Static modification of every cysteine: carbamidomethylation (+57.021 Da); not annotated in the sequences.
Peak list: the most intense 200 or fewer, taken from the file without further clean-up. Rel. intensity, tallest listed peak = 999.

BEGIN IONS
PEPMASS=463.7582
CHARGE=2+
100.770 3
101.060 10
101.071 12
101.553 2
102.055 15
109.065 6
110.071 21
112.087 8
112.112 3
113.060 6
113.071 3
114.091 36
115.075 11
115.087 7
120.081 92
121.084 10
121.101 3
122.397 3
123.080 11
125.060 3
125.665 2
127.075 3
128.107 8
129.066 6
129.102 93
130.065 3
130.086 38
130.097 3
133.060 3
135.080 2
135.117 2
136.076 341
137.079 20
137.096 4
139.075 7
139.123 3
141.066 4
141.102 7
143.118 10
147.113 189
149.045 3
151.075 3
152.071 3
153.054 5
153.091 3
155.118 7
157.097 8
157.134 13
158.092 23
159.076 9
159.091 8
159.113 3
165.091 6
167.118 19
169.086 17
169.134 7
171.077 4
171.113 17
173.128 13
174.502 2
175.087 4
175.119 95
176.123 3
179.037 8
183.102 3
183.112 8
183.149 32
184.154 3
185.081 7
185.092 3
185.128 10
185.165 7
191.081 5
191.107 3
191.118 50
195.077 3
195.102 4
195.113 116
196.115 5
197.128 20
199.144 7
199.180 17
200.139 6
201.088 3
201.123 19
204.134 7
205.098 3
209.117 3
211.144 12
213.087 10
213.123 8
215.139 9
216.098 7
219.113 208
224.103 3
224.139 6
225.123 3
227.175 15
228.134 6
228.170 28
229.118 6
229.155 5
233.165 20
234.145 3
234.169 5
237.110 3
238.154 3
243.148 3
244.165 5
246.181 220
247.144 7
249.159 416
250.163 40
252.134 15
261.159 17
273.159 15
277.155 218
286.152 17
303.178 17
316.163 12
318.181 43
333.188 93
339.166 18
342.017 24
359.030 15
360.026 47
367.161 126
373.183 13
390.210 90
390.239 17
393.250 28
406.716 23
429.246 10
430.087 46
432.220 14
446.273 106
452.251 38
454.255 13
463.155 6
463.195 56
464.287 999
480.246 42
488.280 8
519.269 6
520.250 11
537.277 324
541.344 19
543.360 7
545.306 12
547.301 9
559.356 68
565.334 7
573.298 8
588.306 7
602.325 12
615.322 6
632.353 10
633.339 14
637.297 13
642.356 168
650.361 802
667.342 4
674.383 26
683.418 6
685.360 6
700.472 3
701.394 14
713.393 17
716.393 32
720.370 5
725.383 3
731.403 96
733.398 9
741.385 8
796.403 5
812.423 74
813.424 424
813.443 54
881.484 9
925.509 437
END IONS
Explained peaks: [(175.12, "y1"), (303.18, "y2"), (390.21, "y3"), (537.28, "y4"), (650.36, "y5"), (813.42, "y6"), (277.16, "b2"), (390.24, "b3"), (158.09, "y1-NH3"), (286.15, "y2-NH3"), (373.18, "y3-NH3"), (519.27, "y4-H2O"), (520.25, "y4-NH3"), (632.35, "y5-H2O"), (633.34, "y5-NH3"), (796.40, "y6-NH3"), (249.16, "a2"), (216.10, "int(SQ)"), (233.17, "int(LF-CO)"), (261.16, "int(LF)"), (101.07, "imm. Q"), (112.09, "imm. R-NH3"), (120.08, "imm. F"), (136.08, "imm. Y"), (121.08, "imm. F isotope"), (137.08, "imm. Y isotope"), (176.12, "y1 isotope"), (234.17, "int(LF-CO) isotope"), (250.16, "a2 isotope")]
ID: IYLFSQR
Assignment confidence: 0.99
Other contenders: -
PTMs: none; Elemental formula: C44H67N11O11; Mass error: -0.3 ppm; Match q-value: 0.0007; Order not shown by the fragments: none

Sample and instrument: Source species: Nicotiana benthamiana. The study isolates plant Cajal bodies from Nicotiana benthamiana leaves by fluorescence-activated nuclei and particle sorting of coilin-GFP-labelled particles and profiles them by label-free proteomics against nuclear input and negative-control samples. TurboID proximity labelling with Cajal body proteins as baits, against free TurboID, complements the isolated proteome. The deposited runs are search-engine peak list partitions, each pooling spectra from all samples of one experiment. Conditions of this sample: material: leaf nuclear fractions and isolated Cajal bodies; extract: fluorescence-activated sorted nuclei and particles, crosslink reversed; method: label-free, Orbitrap Exploris 480, top20 HCD; pooled peak list. Proteins were subjected to digestion with trypsin. Processing: isotope clusters collapsed and converted to charge 1; other peaks left as measured.